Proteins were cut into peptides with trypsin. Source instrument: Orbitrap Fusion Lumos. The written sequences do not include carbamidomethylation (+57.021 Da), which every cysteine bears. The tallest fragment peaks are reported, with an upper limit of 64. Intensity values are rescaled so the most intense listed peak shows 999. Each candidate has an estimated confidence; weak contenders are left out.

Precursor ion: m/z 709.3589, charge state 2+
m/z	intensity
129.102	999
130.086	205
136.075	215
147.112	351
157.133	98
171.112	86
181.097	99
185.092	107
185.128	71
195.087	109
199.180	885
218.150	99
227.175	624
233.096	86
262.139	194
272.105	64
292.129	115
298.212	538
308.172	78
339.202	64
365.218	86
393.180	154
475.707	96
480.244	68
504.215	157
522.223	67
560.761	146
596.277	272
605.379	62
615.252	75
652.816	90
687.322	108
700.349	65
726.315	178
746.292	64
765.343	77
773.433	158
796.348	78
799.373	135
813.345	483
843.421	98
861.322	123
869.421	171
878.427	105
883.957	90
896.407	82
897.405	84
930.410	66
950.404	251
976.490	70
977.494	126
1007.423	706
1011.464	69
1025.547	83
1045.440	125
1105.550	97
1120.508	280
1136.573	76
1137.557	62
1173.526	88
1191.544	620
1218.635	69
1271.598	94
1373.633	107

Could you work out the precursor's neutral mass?
1416.703 Da = 2 × (m/z − 1.00728).

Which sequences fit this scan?
IIALGHSGFEMDK
Estimated confidence: firm, 99%

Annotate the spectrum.
y1-H2O 129.10, y1-NH3 130.09, y1 147.11, IA-CO internal 157.13, LG internal 171.11, IA internal 185.13, GH internal 195.09, a2 199.18, b2 227.18, y2 262.14, SGF internal 292.13, b3 298.21, LGH internal 308.17, y3 393.18, y8(2+) 475.71, y9(2+) 504.22, y4 522.22, y10(2+) 560.76, y11(2+) 596.28, b6 605.38, y12(2+) 652.82, p-H2O(2+) 700.35, y6 726.32, y7 813.35, y8 950.40, y9 1007.42, b10 1025.55, y10 1120.51, y11-H2O 1173.53, y11 1191.54, b12 1271.60

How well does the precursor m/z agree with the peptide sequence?
Compared with the calculated m/z (709.3608), the error amounts to -2.7 ppm.

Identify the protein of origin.
5'-nucleotidase (NT5E, P21589), residues 215 to 227.

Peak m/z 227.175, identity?
m/z 227.175 corresponds to b2, i.e. the first 2 residues (II), charge 1+.